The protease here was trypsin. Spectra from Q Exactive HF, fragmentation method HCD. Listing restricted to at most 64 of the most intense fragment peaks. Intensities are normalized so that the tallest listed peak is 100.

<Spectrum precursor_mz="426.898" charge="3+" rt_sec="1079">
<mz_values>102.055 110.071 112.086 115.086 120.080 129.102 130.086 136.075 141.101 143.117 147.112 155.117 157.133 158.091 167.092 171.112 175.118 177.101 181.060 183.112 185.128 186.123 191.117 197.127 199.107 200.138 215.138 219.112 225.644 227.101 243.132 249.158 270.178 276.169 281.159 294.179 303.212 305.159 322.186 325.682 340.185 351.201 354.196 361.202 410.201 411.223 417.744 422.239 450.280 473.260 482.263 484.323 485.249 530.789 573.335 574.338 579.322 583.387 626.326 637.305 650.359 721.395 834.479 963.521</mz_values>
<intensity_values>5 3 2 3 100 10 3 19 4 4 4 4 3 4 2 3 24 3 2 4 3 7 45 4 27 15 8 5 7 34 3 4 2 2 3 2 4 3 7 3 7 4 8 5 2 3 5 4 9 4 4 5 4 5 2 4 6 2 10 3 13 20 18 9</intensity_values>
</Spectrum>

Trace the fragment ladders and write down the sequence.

The precursor ion (m/z 426.898, charge 3+) has a neutral mass of 1277.672 Da.

y series, read from the C-terminus, starting from water plus a proton (19.018):
y1 175.118: +156.100 = R
y2 303.212: +128.094 = K
y3 450.280: +147.068 = F
y4 579.322: +129.042 = E
y5 650.359: +71.037 = A
y6 721.395: +71.036 = A
y7 834.479: +113.084 = L/I
y8 963.521: +129.042 = E
What is left from the last y ion to MH+: 315.16 = unidentified residues

Partial sequence: [gap 315.16]ELAAEFKR. L = Leu or Ile.

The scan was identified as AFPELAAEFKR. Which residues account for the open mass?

Gap 315.16 -> AFP (315.158)
Its calculated mass is 1277.677 Da, and the precursor gives 1277.672.

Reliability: 0.99
Fragment ions:
- y1, 175.12
- y2, 303.21
- y3, 450.28
- y3²⁺, 225.64
- y4, 579.32
- y5, 650.36
- y5²⁺, 325.68
- y6, 721.40
- y6²⁺, 361.20
- y7, 834.48
- y7²⁺, 417.74
- y8, 963.52
- y8²⁺, 482.26
- y9²⁺, 530.79
- y9³⁺, 354.20
- b2, 219.11
- y1-NH3, 158.09
- y4-H2O²⁺, 281.16
- y8-H2O²⁺, 473.26
- a2, 191.12
- internal-LA-CO, 157.13
- internal-LA, 185.13
- internal-PE-CO, 199.11
- internal-EL-CO, 215.14
- internal-PE, 227.10
- internal-EL, 243.13
- internal-FK, 276.17
- internal-PEL, 340.19
- internal-PELA, 411.22
- imm(E), 102.06
- imm(R-NH3), 112.09
- imm(F), 120.08